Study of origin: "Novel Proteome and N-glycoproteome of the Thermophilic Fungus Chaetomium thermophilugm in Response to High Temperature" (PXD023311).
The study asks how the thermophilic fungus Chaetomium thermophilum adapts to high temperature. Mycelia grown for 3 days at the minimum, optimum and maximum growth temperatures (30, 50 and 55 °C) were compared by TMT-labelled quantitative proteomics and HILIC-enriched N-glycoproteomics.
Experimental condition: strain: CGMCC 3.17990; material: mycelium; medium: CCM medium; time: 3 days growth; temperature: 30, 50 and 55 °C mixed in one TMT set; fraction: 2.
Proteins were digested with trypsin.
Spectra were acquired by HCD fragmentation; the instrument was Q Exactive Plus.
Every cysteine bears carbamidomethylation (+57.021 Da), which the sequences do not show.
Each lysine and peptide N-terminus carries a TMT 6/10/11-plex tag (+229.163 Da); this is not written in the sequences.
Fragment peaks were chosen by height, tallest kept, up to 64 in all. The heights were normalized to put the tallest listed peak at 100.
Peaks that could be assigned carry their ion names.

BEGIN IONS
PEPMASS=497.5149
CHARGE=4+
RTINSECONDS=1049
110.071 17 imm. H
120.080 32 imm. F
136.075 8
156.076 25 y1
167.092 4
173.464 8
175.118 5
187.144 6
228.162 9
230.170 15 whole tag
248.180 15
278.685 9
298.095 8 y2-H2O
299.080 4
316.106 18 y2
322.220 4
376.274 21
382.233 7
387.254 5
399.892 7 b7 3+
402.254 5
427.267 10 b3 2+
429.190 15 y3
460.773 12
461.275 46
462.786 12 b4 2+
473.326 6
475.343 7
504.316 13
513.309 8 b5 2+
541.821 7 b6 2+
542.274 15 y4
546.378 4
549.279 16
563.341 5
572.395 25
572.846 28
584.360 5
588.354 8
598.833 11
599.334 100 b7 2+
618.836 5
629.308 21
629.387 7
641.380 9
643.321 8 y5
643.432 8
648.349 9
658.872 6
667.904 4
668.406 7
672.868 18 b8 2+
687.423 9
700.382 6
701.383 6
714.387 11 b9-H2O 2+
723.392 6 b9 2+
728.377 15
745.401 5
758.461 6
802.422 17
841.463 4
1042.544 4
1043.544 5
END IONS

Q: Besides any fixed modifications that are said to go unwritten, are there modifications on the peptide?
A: No.

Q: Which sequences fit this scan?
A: HKEATGDFTLLCH (0.99)